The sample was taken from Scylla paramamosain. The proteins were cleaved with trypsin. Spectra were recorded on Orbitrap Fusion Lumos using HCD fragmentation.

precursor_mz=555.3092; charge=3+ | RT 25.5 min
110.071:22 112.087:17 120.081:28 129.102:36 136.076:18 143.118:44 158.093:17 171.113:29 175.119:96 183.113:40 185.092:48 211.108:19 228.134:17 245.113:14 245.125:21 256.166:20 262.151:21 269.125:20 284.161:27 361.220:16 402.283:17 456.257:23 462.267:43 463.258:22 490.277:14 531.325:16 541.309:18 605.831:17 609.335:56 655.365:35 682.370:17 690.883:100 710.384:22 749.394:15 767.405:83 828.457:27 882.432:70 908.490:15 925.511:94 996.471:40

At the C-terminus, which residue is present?
Residue: arginine (R).

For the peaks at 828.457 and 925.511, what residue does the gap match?
The two peaks differ by 97.054; this matches proline (P), residue mass 97.053.

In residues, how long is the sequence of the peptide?
A total of 15 residues.

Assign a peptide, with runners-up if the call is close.
[Acetyl]-AAVAVERPPAEEKVR (confident)

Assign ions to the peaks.
690.883: y12^2, 175.119: y1, 925.511: y8, 185.092: b2, 143.118: internal AV-CO, 655.365: y11^2, 171.113: internal AV, 284.161: b3, 828.457: y7, 456.257: internal AVER, 463.258: y8^2, 256.166: a3, 541.309: y9^2, 112.087: immonium R-NH3, 158.093: y1-NH3, 605.831: y10^2, 682.370: y12-NH3^2, 402.283: y3, 531.325: y4, 908.490: y8-NH3
Probable co-eluting peptide: LNDGTFTVSR, 2+, precursor 555.28. Ions: 228.134: b2, 262.151: y2, 361.220: y3, 462.267: y4, 609.335: y5, 710.384: y6, 767.405: y7, 882.432: y8, 996.471: y9